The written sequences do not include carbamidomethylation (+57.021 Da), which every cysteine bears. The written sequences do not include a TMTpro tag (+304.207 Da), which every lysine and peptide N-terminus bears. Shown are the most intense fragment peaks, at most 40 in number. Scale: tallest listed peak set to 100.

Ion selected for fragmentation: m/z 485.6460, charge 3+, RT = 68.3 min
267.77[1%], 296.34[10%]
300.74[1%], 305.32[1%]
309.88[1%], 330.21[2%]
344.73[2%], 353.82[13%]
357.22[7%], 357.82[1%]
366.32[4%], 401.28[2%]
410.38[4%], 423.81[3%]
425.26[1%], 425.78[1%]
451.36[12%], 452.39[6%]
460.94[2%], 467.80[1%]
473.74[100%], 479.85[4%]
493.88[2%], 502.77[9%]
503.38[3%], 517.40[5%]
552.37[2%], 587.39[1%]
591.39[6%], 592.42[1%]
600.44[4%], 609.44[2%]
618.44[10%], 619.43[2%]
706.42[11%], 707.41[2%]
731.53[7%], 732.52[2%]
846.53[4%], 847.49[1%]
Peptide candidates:
1. IVTIDGTK - 90%
Precursor error: +11.0 ppm; Share of listed intensity explained: 39%; Backbone bonds with an ion: 5 of 7
Annotation: 353.82 is y4-18^2; 366.32 is b4^2; 410.38 is y5-18^2; 423.81 is b5^2; 451.36 is y1; 493.88 is b7-18^2; 502.77 is b7^2; 517.40 is b2; 591.39 is y3-18; 592.42 is y3-18 isotope; 600.44 is b3-18; 618.44 is b3; 619.43 is b3 isotope; 706.42 is y4-18; 731.53 is b4; 732.52 is b4 isotope; 846.53 is b5; 847.49 is b5 isotope

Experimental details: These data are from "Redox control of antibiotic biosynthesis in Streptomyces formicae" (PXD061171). Origin (species): Streptomyces formicae. The peptides come from proteins digested with trypsin. Spectra from Orbitrap Eclipse, fragmentation method CID. Fragment m/z values are accurate only to about 0.5.